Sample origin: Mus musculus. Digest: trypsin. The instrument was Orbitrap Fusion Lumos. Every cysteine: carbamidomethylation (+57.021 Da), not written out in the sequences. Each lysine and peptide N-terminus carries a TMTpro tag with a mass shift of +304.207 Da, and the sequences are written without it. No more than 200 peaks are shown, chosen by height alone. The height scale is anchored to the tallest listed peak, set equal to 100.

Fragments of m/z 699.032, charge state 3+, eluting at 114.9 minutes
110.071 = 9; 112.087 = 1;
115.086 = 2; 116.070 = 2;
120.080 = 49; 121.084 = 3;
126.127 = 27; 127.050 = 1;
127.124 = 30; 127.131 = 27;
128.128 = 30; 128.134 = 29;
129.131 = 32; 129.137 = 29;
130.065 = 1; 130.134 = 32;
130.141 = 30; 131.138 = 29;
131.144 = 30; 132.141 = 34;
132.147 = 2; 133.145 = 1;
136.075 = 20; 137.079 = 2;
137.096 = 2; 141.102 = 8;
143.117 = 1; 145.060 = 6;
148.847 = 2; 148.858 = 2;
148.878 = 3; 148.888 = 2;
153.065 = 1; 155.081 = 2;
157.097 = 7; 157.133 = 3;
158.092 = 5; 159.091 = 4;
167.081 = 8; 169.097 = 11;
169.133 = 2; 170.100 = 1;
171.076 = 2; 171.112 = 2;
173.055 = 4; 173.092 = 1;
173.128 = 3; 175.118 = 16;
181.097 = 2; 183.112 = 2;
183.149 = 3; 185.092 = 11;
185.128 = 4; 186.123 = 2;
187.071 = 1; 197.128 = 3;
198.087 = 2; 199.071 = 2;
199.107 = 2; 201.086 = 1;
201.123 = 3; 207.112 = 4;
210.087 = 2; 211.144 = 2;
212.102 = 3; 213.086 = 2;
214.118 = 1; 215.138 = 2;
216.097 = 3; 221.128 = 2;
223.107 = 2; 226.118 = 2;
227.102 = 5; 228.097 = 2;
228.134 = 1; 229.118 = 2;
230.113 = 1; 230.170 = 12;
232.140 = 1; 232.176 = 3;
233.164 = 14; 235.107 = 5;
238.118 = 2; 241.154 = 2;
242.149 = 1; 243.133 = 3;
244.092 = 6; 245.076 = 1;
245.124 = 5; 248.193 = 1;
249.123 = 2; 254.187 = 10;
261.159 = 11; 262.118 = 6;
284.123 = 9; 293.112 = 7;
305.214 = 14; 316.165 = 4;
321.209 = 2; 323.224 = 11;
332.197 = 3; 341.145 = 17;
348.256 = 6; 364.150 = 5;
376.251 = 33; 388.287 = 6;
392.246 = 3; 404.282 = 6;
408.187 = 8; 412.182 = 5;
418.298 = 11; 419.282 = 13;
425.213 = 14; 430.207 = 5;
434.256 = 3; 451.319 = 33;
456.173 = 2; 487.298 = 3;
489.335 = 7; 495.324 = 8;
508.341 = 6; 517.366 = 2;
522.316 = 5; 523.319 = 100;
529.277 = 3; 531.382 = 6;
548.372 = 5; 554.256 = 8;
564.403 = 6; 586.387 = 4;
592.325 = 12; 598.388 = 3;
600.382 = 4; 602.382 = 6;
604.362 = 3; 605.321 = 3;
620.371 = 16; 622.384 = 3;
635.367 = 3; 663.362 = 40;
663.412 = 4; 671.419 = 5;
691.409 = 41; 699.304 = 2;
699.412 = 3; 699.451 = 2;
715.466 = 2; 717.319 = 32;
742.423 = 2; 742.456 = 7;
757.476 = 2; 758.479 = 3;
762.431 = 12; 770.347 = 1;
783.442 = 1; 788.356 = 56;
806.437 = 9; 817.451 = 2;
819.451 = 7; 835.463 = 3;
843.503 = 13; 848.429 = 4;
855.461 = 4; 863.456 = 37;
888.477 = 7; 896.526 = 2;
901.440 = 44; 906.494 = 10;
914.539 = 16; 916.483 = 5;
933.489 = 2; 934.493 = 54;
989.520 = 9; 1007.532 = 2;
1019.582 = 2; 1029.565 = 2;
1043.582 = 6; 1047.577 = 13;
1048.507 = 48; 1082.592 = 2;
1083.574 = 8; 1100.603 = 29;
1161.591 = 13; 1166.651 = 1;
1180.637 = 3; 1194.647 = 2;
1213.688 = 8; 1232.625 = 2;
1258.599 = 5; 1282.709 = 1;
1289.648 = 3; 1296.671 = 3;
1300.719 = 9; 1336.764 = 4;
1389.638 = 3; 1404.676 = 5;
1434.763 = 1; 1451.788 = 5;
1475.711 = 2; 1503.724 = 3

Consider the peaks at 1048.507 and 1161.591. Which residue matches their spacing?
Taking the difference yields 113.084, in agreement with leucine or isoleucine (L/I), residue mass 113.084.

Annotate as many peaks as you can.
* 175.118 = y1
* 425.213 = y3
* 554.256 = y4
* 717.319 = y5
* 788.356 = y6
* 901.440 = y7
* 1048.507 = y8
* 1161.591 = y9
* 1232.625 = y10
* 1289.648 = y11
* 1404.676 = y12
* 1475.711 = y13
* 376.251 = b1
* 523.319 = b2
* 620.371 = b3
* 691.409 = b4
* 806.437 = b5
* 863.456 = b6
* 934.493 = b7
* 1047.577 = b8
* 1194.647 = b9
* 158.092 = y1-NH3
* 245.124 = y2-NH3
* 408.187 = y3-NH3
* 770.347 = y6-H2O
* 916.483 = b7-H2O
* 1029.565 = b8-H2O
* 348.256 = a1
* 495.324 = a2
* 663.412 = a4
* 835.463 = a6
* 906.494 = a7
* 1019.582 = a8
* 1166.651 = a9
* 141.102 = internal-PA-CO
* 145.060 = internal-N[Deamidated]G-CO
* 157.133 = internal-AL-CO
* 169.097 = internal-PA
* 173.055 = internal-N[Deamidated]G
* 185.128 = internal-AL
* 187.071 = internal-AN[Deamidated]
* 207.112 = internal-AY-CO
* 233.164 = internal-LF-CO
* 235.107 = internal-AY
* 242.149 = internal-GAL
* 244.092 = internal-AN[Deamidated]G
* 261.159 = internal-LF
* 284.123 = internal-PAN[Deamidated]
* 293.112 = internal-YE
* 316.165 = internal-FPA
* 332.197 = internal-ALF
* 341.145 = internal-PAN[Deamidated]G
* 364.150 = internal-AYE
* 412.182 = internal-PAN[Deamidated]GA
* 456.173 = internal-YEY
* 112.087 = imm(R-NH3)
* 120.080 = imm(F)
* 136.075 = imm(Y)
* 305.214 = tag ion
* 126.127 = reporter ion
* 127.124 = reporter ion
* 127.131 = reporter ion
* 128.128 = reporter ion
* 128.134 = reporter ion
* 129.131 = reporter ion
* 129.137 = reporter ion
* 130.134 = reporter ion
* 130.141 = reporter ion
* 131.138 = reporter ion
* 131.144 = reporter ion
* 132.141 = reporter ion
* 132.147 = reporter ion
* 133.145 = reporter ion
* 121.084 = imm(F) isotope
* 137.079 = imm(Y) isotope
* 170.100 = internal-PA isotope

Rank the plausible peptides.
{"AFPAN[Deamidated]GALFLAYEYSR": 0.99}